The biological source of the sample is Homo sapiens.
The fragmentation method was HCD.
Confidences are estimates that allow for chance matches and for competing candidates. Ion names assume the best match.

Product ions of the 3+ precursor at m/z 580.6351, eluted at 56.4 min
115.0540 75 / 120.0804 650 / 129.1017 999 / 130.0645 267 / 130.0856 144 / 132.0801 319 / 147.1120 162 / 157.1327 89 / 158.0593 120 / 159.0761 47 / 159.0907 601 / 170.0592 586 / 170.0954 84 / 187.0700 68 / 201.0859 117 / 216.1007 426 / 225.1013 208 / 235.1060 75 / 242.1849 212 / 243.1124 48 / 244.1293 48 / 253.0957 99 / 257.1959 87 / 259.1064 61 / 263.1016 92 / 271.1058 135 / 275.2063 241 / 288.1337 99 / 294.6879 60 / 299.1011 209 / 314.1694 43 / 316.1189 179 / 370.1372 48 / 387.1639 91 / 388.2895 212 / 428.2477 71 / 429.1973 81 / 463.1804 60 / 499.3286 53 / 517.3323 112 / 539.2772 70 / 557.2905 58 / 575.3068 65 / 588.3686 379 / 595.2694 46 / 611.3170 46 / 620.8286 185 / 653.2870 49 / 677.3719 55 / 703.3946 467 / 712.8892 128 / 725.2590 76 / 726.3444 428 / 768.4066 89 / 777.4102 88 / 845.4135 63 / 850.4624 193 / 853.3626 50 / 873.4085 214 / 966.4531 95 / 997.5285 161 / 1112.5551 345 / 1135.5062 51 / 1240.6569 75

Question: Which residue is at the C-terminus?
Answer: Lysine, written K.

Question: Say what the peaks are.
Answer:
147.1120  y1 +K
275.2063  y2 +K
388.2895  y3 +I
517.3323  y4 +E
588.3686  y5 +A
294.6879  y5^2
703.3946  y6 +D
850.4624  y7 +F
997.5285  y8 +F
1112.5551  y9 +D
1240.6569  y10 +K
620.8286  y10^2
677.3719  y11^2 +I
712.8892  y12^2 +A
777.4102  y13^2 +E
387.1639  b3 +WEA
129.1017  y1-18
130.0856  y1-17
257.1959  y2-18
768.4066  y13-18^2
611.3170  b5-17
726.3444  b6-17
873.4085  b7-17
1135.5062  b9-17
288.1337  a2
159.0761  internal DA-28
187.0700  internal DA
201.0859  internal EA
235.1060  internal DF-28
242.1849  internal IK
244.1293  internal KD
263.1016  internal DF
314.1694  internal EAI
428.2477  internal AIKD
429.1973  internal DAEI
463.1804  internal FDAE
120.0804  Imm-F
159.0907  Imm-W

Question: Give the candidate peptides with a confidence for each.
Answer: WEAIKDFFDAEIKK
Chance of being right: 0.99

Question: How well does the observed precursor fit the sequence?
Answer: Theoretical m/z = 580.6383, thus error = -5.5 ppm.

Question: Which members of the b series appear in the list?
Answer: b3.

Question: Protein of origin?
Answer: Bifunctional glutamate/proline--tRNA ligase (EPRS1, P07814), residues 1057 to 1070.

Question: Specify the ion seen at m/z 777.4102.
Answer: m/z 777.4102 is assigned as y13^2, that is, the last 13 residues (EAIKDFFDAEIKK), charge 2+.